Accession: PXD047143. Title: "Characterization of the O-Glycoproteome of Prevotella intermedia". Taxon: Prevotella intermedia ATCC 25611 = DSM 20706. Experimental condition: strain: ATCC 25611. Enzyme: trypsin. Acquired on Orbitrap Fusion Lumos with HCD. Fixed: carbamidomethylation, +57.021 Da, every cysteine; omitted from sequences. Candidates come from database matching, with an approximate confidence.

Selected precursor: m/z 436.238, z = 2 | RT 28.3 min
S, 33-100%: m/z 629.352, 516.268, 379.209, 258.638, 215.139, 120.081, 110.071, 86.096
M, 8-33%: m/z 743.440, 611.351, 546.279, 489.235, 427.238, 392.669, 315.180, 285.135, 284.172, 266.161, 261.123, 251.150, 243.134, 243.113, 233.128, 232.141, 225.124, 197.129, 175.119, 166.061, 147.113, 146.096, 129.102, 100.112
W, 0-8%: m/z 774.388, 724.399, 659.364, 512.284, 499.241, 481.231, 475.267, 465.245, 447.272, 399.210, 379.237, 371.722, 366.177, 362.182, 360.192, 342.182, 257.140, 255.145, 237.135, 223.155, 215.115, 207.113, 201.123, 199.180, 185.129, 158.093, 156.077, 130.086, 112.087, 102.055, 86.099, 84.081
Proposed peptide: unknown
Observed mass: 870.461 Da